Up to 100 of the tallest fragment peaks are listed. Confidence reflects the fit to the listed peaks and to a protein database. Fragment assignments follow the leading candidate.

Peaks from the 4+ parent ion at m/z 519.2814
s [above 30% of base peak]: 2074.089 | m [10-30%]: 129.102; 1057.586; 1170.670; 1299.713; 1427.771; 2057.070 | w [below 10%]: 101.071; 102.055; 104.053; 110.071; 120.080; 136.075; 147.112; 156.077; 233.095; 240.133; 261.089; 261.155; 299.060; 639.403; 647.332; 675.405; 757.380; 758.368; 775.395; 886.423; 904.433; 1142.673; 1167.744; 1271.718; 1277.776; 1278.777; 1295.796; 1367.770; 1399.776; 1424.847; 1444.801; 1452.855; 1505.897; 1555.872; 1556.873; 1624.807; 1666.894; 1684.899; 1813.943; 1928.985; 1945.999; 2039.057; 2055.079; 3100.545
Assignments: 101.07 is immonium Q | 102.06 is immonium E | 129.10 is y1-H2O | 147.11 is y1 | 261.16 is y2 | 647.33 is y5 | 757.38 is y6-H2O | 758.37 is y6-NH3 | 775.40 is y6 | 886.42 is y7-H2O | 904.43 is y7 | 1057.59 is b9 | 1142.67 is a10 | 1170.67 is b10 | 1271.72 is a11 | 1299.71 is b11 | 1399.78 is a12 | 1427.77 is b12 | 1555.87 is b13 | 1666.89 is b14-H2O | 1684.90 is b14 | 1813.94 is b15 | 2074.09 is precursor
Sequence: RASWRIISSIEQKEENK - high
Mods: none
Formula: C89H148N28O29
Mass error: -0.1 ppm
Bonds covered: 8 of 16
Protein: 14-3-3 protein epsilon (YWHAE, P62261)
Protein's organism: Bos taurus
Measured neutral mass: 2073.096 Da
Residues whose order the peaks leave open: R1-S9

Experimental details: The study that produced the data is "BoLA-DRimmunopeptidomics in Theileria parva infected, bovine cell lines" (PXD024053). Organism: Bos taurus. The peptides were measured without protease digestion.